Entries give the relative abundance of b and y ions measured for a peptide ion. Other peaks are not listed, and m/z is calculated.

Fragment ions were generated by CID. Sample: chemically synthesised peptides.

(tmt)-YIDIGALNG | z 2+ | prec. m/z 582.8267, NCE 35
190.0822	12	y2
303.1663	9	y3
374.2034	3	y4
393.2336	2	b1
431.2249	5	y5
506.3176	6	b2
544.3090	8	y6
621.3445	9	b3
659.3359	2	y7
734.4286	18	b4
791.4501	11	b5
862.4872	100	b6
975.5712	61	b7

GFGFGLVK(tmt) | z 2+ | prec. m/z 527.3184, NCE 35
205.0972	1	b2
262.1186	5	b3
376.2757	86	y1
396.7627	13	y5^2
409.1870	13	b4
425.2734	17	y6^2
466.2085	9	b5
475.3441	100	y2
498.8076	54	y7^2
579.2925	38	b6
588.4282	15	y3
645.4497	40	y4
678.3610	43	b7
792.5181	2	y5
849.5396	2	y6

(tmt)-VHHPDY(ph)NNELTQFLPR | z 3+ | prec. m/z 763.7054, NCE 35
272.1717	28	y2
302.1819	6	b3^2
329.2386	15	b1
330.6950	3	y5^2
381.2189	1	y6^2
385.2558	14	y3
408.2217	25	b5^2
437.7609	9	y7^2
466.2975	45	b2
502.2822	2	y8^2
529.7366	17	b6^2
532.3242	31	y4
559.3036	11	y9^2
586.7580	25	b7^2
603.3564	94	b3
616.3251	2	y10^2
643.7795	25	b8^2
660.3828	28	y5
700.4092	67	b4
708.3008	100	b9^2
737.8400	63	y11^2
795.3534	7	y12^2
815.4362	16	b5
843.8798	92	y13^2
874.5145	47	y7
879.3959	29	b12^2
912.4092	23	y14^2
952.9301	41	b13^2
980.9387	5	y15^2
1003.5571	22	y8
1009.4722	32	b14^2
1057.9985	9	b15^2
1058.4658	12	b6
1117.6000	12	y9
1172.5088	2	b7
1231.6429	8	y10
1286.5516	3	b8
1415.5942	4	b9
1474.6726	7	y11
1589.6996	2	y12
1686.7523	1	y13

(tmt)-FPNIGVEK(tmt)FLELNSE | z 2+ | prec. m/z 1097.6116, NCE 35
349.1354	2	y3
377.2386	7	b1
588.3343	3	b3
669.3611	2	y9^2
672.4080	3	b8^2
701.4184	4	b4
745.9422	7	b9^2
747.4061	1	y11^2
758.4398	2	b5
802.4843	14	b10^2
857.5082	9	b6
860.9696	1	y13^2
867.0056	40	b11^2
909.4960	6	y14^2
923.5476	26	b12^2
980.5690	100	b13^2
986.5508	7	b7
1024.0851	13	b14^2
1208.6724	2	y8
1337.7150	1	y9
1343.8087	2	b8
1490.8772	2	b9
1493.8049	3	y11
1817.9846	4	y14

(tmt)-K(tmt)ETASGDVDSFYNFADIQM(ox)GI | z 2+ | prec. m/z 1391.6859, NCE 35
464.2173	3	y4
577.3014	2	y5
587.4281	4	b1
692.3284	2	y6
716.4707	8	b2
724.8853	3	b10^2
763.3655	2	y7
798.4195	3	b11^2
817.5184	4	b3
879.9512	7	b12^2
888.5555	7	b4
910.4339	3	y8
936.9727	18	b13^2
975.5875	5	b5
1010.5068	18	b14^2
1024.4768	4	y9
1032.6090	3	b6
1046.0254	16	b15^2
1103.5388	100	b16^2
1147.6359	45	b7
1160.0809	35	b17^2
1187.5402	3	y10
1224.1102	42	b18^2
1246.7043	12	b8
1297.6279	16	b19^2
1326.1387	11	b20^2
1334.6085	2	y11
1361.7313	63	b9
1421.6406	2	y12
1448.7633	4	b10
1595.8317	12	b11
1635.7360	3	y14
1758.8950	17	b12
1872.9380	12	b13

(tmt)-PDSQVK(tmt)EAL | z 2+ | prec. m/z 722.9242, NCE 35
345.2234	1	y4^2
442.2499	68	b2
529.2819	5	b3
557.3370	21	b6^2
621.8583	100	b7^2
657.3405	85	b4
689.4395	16	y4
756.4089	9	b5
788.5079	9	y5
916.5665	6	y6
1003.5985	73	y7
1118.6255	4	y8

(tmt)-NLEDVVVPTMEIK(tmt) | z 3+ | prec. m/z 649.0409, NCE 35
375.2251	5	y4^2
376.2757	36	y1
474.2753	97	y6^2
489.3598	29	y2
523.8095	20	y7^2
573.3437	5	y8^2
586.3398	2	b3
618.4024	30	y3
622.8779	5	y9^2
680.3914	1	y10^2
701.3668	4	b4
749.4429	7	y4
800.4351	18	b5
801.4547	9	y12^2
850.4905	4	y5
899.5035	35	b6
947.5433	54	y6
998.5720	100	b7
1046.6117	2	y7
1196.6724	1	b9

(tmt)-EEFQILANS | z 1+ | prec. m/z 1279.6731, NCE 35
488.2554	9	b2
635.3238	11	b3
763.3824	59	b4
876.4664	84	b5
989.5505	100	b6
1060.5876	86	b7
1174.6306	59	b8

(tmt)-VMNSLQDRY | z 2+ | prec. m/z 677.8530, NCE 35
329.2386	31	b1
338.1823	78	y2
453.2092	4	y3
460.2791	16	b2
574.3220	26	b3
581.2678	4	y4
587.3160	100	b8^2
661.3541	28	b4
694.3519	3	y5
774.4381	34	b5
781.3839	12	y6
895.4268	16	y7
902.4967	31	b6
1017.5236	97	b7
1026.4673	54	y8

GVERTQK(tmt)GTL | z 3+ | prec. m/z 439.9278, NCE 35
132.1019	2	y1
157.0972	6	b2
233.1496	1	y2
272.1479	1	b5^2
290.1711	2	y3
336.1772	4	b6^2
388.2474	3	y5^2
514.8062	20	b7^2
516.8218	10	y7^2
543.2885	8	b5
581.3431	100	y8^2
593.8407	30	b9^2
647.4290	4	y4

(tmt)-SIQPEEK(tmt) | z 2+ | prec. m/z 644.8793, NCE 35
317.2022	16	b1
366.2105	1	y4^2
376.2757	27	y1
430.2863	24	b2
505.3183	20	y2
558.3448	71	b3
634.3609	5	y3
731.4137	100	y4
784.4402	13	b5
859.4723	17	y5
913.4828	20	b6
972.5563	14	y6

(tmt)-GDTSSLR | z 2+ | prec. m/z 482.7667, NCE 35
175.1190	26	y1
287.1917	3	b1
288.2030	4	y2
375.2350	4	y3
402.2186	93	b2
462.2671	10	y4
503.2663	8	b3
563.3148	100	y5
590.2983	14	b4
677.3303	47	b5
678.3417	13	y6
790.4144	36	b6